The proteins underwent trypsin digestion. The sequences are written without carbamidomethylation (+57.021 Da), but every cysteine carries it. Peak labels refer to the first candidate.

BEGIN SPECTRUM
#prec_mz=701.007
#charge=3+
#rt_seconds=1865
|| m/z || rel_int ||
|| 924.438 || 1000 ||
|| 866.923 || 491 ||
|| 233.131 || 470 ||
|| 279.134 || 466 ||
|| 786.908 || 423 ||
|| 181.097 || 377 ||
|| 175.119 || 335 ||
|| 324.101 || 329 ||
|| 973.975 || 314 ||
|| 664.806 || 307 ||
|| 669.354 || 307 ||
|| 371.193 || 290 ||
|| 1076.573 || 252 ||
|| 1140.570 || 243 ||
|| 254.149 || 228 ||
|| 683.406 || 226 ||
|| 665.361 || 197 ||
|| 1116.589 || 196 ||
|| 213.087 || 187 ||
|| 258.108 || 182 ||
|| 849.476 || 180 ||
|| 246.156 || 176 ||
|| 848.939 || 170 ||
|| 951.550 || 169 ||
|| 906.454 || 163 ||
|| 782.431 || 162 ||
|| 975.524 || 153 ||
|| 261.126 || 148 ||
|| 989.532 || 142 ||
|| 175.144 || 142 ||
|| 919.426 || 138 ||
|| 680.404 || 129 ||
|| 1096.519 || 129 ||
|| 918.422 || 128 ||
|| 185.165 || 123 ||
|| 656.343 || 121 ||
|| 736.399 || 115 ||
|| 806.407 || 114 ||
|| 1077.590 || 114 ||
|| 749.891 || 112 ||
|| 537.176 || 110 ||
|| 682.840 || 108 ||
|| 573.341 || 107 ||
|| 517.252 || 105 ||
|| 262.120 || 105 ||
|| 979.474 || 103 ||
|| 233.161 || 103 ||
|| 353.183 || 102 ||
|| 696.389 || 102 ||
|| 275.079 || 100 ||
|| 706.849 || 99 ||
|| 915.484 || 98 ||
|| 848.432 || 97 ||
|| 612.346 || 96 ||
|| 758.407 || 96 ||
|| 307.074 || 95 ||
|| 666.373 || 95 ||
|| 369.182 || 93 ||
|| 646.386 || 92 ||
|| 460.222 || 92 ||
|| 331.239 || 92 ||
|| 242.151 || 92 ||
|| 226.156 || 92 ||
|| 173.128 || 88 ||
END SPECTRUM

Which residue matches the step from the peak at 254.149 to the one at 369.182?
gap=115.033; residue=aspartate (D); residue mass=115.027

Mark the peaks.
175.12: y1
906.45: y8
1116.59: y10
665.36: y12^2
758.41: y13^2
786.91: y14^2
866.92: y15^2
924.44: y16^2
973.98: y17^2
254.15: b3
369.18: b4
749.89: y13-NH3^2
226.16: a3

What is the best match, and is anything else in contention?
GPVDCGWGRPISESLESVR
Match confidence: very strong, 99%

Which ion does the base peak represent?
m/z 924.438 is assigned as y16^2, that is, the last 16 residues (DCGWGRPISESLESVR), charge 2+.

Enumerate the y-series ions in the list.
y1, y8, y10, y12, y13, y14, y15, y16 and y17.